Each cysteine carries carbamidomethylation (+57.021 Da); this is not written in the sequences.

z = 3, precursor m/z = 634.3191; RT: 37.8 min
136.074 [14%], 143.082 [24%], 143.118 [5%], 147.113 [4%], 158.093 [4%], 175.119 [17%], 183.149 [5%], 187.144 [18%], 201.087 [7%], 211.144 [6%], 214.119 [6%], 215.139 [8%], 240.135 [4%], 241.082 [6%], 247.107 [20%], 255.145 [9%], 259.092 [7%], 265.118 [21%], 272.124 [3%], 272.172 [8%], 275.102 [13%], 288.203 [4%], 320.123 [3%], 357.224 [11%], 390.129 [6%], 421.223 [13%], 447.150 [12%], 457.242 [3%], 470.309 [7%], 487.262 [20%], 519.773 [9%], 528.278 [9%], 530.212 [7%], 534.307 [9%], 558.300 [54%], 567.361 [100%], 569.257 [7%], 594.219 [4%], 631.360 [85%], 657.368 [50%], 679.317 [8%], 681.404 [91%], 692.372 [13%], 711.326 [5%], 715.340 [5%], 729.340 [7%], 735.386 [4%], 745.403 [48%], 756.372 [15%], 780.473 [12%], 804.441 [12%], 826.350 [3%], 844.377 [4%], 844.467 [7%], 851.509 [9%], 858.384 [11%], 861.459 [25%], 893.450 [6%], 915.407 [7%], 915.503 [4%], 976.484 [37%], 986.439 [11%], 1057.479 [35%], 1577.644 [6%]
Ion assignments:
175.119,y1 +R
421.223,y3 +VM[Oxidation]
534.307,y4 +L
631.360,y5 +P
745.403,y6 +N
844.467,y7 +V
915.503,y8 +A
143.082,b2 +AA
272.124,b3 +E
530.212,b5 +EE
729.340,b7 +KA
858.384,b8 +E
986.439,b9 +Q
1057.479,b10 +A
158.093,y1-NH3
357.224,y3-CH4SO
470.309,y4-CH4SO
567.361,y5-CH4SO
681.404,y6-CH4SO
780.473,y7-CH4SO
851.509,y8-CH4SO
711.326,b7-H2O
457.242,int KAEQ
Possible sequences: {"AAEEEKAEQAVNPLVM[Oxidation]R": "firm"}
Formula: C79H133N23O29S | Monoisotopic mass: 1899.9360 Da | Mass error: -0.3 ppm | Intensity explained: 52% | Cleavages seen: 12 of 16 | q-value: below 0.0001 | Source protein: Clathrin heavy chain (A0A3Q0KQD5) | Location: 1624-1640

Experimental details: Material from Schistosoma mansoni was analysed. Recorded for this sample: material: esophageal fragment; time: adult, 45 days after mouse infection. The digesting enzyme was trypsin.